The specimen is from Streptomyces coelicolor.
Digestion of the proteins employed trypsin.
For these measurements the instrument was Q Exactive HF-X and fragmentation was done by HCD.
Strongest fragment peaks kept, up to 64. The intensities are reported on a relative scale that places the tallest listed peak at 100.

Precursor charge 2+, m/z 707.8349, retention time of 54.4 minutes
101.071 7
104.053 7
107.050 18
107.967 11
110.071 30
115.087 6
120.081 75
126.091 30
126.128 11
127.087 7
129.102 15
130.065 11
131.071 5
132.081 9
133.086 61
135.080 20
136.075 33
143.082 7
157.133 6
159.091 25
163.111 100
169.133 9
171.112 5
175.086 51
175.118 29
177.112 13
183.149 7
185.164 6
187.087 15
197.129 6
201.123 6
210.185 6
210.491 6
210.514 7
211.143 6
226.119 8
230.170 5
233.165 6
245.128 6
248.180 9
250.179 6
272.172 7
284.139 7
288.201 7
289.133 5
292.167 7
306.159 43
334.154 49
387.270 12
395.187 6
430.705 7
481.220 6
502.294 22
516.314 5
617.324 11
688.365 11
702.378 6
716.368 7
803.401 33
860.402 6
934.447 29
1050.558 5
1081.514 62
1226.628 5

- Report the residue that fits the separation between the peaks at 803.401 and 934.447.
  The residue mass of methionine (M) is 131.040, which matches the gap of 131.046.

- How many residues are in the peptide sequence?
  10 residues long.

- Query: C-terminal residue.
  R = arginine.

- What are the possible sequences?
  FWFMWDDLVR
Match confidence: 99%

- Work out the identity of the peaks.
  104.053 (M immonium); 120.081 (F immonium); 159.091 (W immonium); 175.118 (y1); 306.159 (a2); 334.154 (b2); 387.270 (y3); 481.220 (b3); 502.294 (y4); 617.324 (y5); 803.401 (y6); 934.447 (y7); 1081.514 (y8)

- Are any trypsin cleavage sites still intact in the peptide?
  Count: 0.